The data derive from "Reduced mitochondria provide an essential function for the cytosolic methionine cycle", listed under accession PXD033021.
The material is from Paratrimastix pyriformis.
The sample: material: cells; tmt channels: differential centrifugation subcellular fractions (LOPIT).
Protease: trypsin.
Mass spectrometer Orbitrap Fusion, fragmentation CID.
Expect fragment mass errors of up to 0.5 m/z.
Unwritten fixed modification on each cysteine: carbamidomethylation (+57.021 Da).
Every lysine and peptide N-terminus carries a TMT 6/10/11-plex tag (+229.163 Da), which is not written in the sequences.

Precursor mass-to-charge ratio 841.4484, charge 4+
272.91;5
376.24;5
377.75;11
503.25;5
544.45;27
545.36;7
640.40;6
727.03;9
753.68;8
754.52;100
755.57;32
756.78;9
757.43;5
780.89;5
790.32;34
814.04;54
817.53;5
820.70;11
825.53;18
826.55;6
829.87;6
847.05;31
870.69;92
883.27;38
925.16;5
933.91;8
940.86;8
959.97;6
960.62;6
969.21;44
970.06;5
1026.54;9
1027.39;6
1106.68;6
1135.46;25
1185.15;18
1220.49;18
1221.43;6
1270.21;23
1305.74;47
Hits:
* LPQADQMDLLAHAMTADCGVAVAPLPAK, 90%
Modified residues: only the fixed ones
Chemical formula: C141[13C]8H246N36[15N]2O43S3
Theoretical neutral mass: 3361.7602 Da
Protein match: RanBD1 domain-containing protein (PAPYR_7773, A0ABQ8UEI1)
Protein positions: 445-472
Explained peaks:
ion	m/z
y3++	272.91
y1+	376.24
y5++ or b5++	377.75
y3+	544.45
y3+ iso1	545.36
y4-NH3+	640.40
y5+ or b5+	754.52
b13++	817.53
y6+	825.53
y6+ iso1	826.55
y23+++	870.69
b14++	883.27
b15++	933.91
b16-H2O++	959.97
b16++	969.21
b17++	1026.54
b18++	1106.68
b19++	1135.46
b21++	1220.49